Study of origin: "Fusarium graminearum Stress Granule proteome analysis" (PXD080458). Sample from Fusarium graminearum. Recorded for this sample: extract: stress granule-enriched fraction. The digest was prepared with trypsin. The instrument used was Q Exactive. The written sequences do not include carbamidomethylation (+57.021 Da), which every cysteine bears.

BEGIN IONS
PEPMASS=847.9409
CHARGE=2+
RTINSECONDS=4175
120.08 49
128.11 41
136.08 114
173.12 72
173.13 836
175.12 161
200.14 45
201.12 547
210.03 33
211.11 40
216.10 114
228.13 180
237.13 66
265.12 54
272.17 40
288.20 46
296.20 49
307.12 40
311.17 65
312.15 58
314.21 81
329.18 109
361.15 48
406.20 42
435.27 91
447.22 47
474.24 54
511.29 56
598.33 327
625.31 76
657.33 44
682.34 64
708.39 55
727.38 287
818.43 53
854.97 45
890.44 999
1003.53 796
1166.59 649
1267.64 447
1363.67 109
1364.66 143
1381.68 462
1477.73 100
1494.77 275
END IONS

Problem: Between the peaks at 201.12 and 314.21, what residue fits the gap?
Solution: The peaks are 113.09 apart, matching leucine or isoleucine (L/I) with residue mass 113.08.

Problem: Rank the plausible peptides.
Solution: SILNTYIYEYFIR
How sure: near certain, 99%

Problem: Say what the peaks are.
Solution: 175.12 is y1+, 288.20 is y2+, 435.27 is y3+, 598.33 is y4+, 727.38 is y5+, 890.44 is y6+, 1003.53 is y7+, 1166.59 is y8+, 1267.64 is y9+, 1381.68 is y10+, 1494.77 is y11+, 201.12 is b2+, 314.21 is b3+, 625.31 is y9-H2O++, 1363.67 is y10-H2O+, 1364.66 is y10-NH3+, 682.34 is y10-H2O++, 1477.73 is y11-NH3+, 296.20 is b3-H2O+, 511.29 is b5-H2O+, 173.13 is a2+, 200.14 is internal LN-CO, 216.10 is internal NT, 228.13 is internal LN, 237.13 is internal TY-CO, 265.12 is internal TY, 311.17 is internal LNT-H2O, 329.18 is internal LNT, 406.20 is internal IYE, 120.08 is imm F, 136.08 is imm Y

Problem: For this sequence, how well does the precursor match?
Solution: The calculated m/z equals 847.9431; accordingly, the error equals -2.5 ppm.

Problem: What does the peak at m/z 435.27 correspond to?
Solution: m/z 435.27: y3+, the last 3 residues (FIR), charge 1+.